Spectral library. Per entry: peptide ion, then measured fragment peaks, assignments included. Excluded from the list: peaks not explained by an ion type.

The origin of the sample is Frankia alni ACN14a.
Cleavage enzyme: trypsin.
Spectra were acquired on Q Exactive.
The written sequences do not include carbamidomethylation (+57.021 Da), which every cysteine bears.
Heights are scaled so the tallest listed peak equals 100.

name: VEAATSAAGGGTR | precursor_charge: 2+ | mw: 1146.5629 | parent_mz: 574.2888
|m/e|Rel. Int.|Ion|
|-----|-----|-----|
|1048.5018|11|y12|
|919.4592|94|y11|
|848.4197|41|y10|
|777.3851|93|y9|
|676.3348|87|y8|
|589.3087|19|y7|
|518.2672|31|y6|
|447.2303|36|y5|
|300.1556|75|b3|
|229.1186|100|b2|
|201.1233|85|a2|
|175.1191|39|y1|
|143.0816|9|int AA|
|102.0554|12|imm(E)|
Conf.: high

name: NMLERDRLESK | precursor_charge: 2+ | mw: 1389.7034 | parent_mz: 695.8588
|m/e|Rel. Int.|Ion|
|-----|-----|-----|
|1140.5477|3|b9-NH3|
|1128.5863|3|y9-NH3|
|1015.5211|2|y8-NH3|
|759.3426|13|b6|
|687.3495|100|p-NH3++|
|686.8557|45|p-H2O++|
|622.7992|3|b10++|
|579.2892|17|b9++|
|458.2255|3|b7++|
|452.2549|9|y7++|
|246.0902|9|b2|
|234.1445|8|y2|
|218.0952|8|a2|
|147.1128|8|y1|
|130.0874|2|y1-NH3|
|129.1023|13|y1-H2O|
|104.0530|8|imm(M)|
Conf.: high

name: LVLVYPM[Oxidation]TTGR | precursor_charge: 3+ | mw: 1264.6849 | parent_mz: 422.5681
|m/e|Rel. Int.|Ion|
|-----|-----|-----|
|841.3873|7|y7|
|777.3873|11|y7-CH4SO|
|678.3244|17|y6|
|660.3126|5|y6-H2O|
|614.3270|27|y6-CH4SO|
|581.2694|7|y5|
|434.2361|23|y4|
|339.6654|31|y6++|
|333.1863|8|y3|
|330.6602|14|y6-H2O++|
|326.2443|11|b3|
|307.6657|14|y6-CH4SO++|
|245.0958|6|int PM[Oxidation]|
|232.1407|5|y2|
|213.1598|57|b2|
|185.1650|100|a2|
|175.1192|20|y1|
|136.0758|41|imm(Y)|
Conf.: high

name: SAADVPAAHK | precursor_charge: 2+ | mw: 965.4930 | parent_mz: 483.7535
|m/e|Rel. Int.|Ion|
|-----|-----|-----|
|808.4285|22|y8|
|737.3964|22|y7|
|622.3700|21|y6|
|523.2990|96|y5|
|377.1943|9|int PAAH|
|355.2076|7|y3|
|345.1411|26|b4|
|311.6872|5|y6++|
|284.1720|16|y2|
|266.1619|6|y2-H2O|
|258.1087|6|int AAD|
|230.1140|8|b3|
|159.0768|100|b2|
|131.0817|93|a2|
|129.1026|10|y1-H2O|
|110.0717|17|imm(H)|
|84.0815|5|imm(K-NH3)|
|72.0817|32|imm(V)|
|70.0660|7|imm(P)|
Conf.: high